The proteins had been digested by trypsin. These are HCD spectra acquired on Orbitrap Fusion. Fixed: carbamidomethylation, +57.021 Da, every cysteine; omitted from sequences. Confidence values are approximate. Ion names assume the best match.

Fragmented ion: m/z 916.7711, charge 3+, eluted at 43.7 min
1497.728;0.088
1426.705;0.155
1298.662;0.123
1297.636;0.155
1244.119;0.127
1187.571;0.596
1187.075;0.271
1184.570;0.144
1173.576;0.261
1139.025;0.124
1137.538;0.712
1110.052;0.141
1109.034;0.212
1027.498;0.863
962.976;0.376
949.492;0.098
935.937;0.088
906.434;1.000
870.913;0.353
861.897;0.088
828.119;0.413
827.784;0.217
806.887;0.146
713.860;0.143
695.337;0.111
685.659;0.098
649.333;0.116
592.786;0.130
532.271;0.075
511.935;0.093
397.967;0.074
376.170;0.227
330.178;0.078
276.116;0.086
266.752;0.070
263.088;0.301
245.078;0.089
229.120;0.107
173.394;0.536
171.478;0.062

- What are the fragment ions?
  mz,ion
229.120,internal ID
245.078,y2-H2O
263.088,y2
376.170,y3
532.271,y5
592.786,b10++
649.333,b11++
695.337,y6
713.860,b12++
806.887,b14++
861.897,b15-H2O++
870.913,b15++
906.434,b16++
962.976,b17++
1027.498,b18++
1109.034,b19++
1137.538,b20++
1184.570,b10
1187.075,b21++
1187.571,b21++ M+1
1297.636,b11
1426.705,b12
1497.728,b13

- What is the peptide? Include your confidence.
  IAHDTDRDFILEADQALEYGVIDE 99%

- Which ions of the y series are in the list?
  y2, y3, y5 and y6.

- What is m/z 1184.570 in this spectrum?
  At m/z 1184.570: b10, corresponding to the first 10 residues (IAHDTDRDFI), charge 1+.

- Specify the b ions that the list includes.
  b10, b11, b12, b13, b14, b15, b16, b17, b18, b19, b20 and b21.